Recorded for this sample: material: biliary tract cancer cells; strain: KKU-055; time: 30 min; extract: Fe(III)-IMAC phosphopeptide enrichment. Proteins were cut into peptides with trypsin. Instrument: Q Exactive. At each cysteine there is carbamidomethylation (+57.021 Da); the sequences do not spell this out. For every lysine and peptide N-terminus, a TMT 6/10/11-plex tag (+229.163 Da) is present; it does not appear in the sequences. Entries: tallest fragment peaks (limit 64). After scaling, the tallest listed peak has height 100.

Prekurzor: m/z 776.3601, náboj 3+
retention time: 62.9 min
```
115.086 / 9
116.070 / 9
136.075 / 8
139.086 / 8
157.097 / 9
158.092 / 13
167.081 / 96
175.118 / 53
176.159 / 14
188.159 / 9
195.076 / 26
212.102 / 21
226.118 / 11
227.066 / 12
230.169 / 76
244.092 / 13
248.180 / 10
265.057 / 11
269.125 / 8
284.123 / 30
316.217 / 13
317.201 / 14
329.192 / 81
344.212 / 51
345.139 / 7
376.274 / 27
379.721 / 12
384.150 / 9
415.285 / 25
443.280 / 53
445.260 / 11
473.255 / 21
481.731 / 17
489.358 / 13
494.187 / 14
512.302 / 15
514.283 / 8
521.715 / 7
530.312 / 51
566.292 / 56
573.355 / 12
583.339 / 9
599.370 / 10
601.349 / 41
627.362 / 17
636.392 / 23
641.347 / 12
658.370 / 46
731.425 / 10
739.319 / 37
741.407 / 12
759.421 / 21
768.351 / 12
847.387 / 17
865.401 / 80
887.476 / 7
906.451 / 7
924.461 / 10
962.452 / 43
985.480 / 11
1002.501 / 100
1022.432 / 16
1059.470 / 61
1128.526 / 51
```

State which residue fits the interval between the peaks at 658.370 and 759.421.
The gap amounts to 101.051; the matching residue is threonine (T) at residue mass 101.048.

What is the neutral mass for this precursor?
Evaluating 3 × (m/z − 1.00728) gives 2326.058 Da.

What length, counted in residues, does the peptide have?
19 residues long.

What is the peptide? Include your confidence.
  NVSAGTQDVPS(+79.97)PPSDYVER 0.99

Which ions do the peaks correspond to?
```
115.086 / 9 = ?
116.070 / 9 = ?
136.075 / 8 = imm Y
139.086 / 8 = ?
157.097 / 9 = ?
158.092 / 13 = y1-17
167.081 / 96 = ?
175.118 / 53 = y1
176.159 / 14 = ?
188.159 / 9 = ?
195.076 / 26 = ?
212.102 / 21 = ?
226.118 / 11 = ?
227.066 / 12 = ?
230.169 / 76 = whole tag
244.092 / 13 = int. QD
248.180 / 10 = ?
265.057 / 11 = int. PS(+79.97)
269.125 / 8 = ?
284.123 / 30 = ?
316.217 / 13 = a1
317.201 / 14 = ?
329.192 / 81 = ?
344.212 / 51 = b1
345.139 / 7 = int. TQD
376.274 / 27 = ?
379.721 / 12 = ?
384.150 / 9 = ?
415.285 / 25 = a2
443.280 / 53 = b2
445.260 / 11 = ?
473.255 / 21 = ?
481.731 / 17 = y8^2+
489.358 / 13 = ?
494.187 / 14 = ?
512.302 / 15 = b3-18
514.283 / 8 = ?
521.715 / 7 = ?
530.312 / 51 = b3
566.292 / 56 = y4
573.355 / 12 = a4
583.339 / 9 = b4-18
599.370 / 10 = ?
601.349 / 41 = b4
627.362 / 17 = ?
636.392 / 23 = ?
641.347 / 12 = b5-17
658.370 / 46 = b5
731.425 / 10 = a6
739.319 / 37 = ?
741.407 / 12 = b6-18
759.421 / 21 = b6
768.351 / 12 = y6
847.387 / 17 = y7-18
865.401 / 80 = y7
887.476 / 7 = b7
906.451 / 7 = ?
924.461 / 10 = ?
962.452 / 43 = y8
985.480 / 11 = b8-17
1002.501 / 100 = b8
1022.432 / 16 = ?
1059.470 / 61 = ?
1128.526 / 51 = y10-98
```

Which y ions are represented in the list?
y1, y4, y6, y7 and y8.